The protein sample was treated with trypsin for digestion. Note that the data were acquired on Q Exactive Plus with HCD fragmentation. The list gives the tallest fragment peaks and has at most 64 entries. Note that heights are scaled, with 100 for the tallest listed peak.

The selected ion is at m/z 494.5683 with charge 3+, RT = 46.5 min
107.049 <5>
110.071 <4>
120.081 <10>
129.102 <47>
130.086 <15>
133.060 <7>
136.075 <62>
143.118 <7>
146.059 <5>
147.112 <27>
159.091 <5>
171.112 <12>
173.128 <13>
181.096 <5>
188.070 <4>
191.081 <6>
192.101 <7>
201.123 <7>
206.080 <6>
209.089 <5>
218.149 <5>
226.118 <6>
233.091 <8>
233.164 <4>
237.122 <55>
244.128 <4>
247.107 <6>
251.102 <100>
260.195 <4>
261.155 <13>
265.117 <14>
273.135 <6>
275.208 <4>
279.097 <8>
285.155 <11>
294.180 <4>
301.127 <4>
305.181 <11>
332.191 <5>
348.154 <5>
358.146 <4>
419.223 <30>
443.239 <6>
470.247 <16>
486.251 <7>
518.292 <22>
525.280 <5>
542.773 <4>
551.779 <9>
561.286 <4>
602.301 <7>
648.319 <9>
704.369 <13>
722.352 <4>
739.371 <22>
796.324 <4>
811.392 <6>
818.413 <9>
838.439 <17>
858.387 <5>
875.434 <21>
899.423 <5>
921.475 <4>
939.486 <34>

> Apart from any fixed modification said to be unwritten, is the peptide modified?
No, none.

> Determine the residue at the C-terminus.
K (lysine).

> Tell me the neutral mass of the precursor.
The value is 1480.683 Da, the product of (m/z − 1.00728) and 3.

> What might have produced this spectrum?
DYTYTVYRDGTK
Match confidence: 99%
Other possibilities: none found

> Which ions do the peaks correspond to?
  129.102 y1-18
  130.086 y1-17
  136.075 imm Y
  147.112 y1
  173.128 int TV-28
  201.123 int TV
  237.122 int YT-28
  247.107 int YT-18
  251.102 a2
  265.117 int YT
  279.097 b2
  305.181 y3
  470.247 y8^2+
  542.773 y9-18^2+
  551.779 y9^2+
  602.301 y10^2+
  739.371 y6
  838.439 y7
  921.475 y8-18
  939.486 y8

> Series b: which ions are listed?
b2.

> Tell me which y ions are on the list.
y1, y3, y6, y7, y8, y9 and y10.

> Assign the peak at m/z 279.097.
You are looking at b2 at m/z 279.097, which corresponds to the first 2 residues (DY), charge 1+.

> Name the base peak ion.
For m/z 251.102, the assignment is a2: the first 2 residues (DY), charge 1+, minus CO.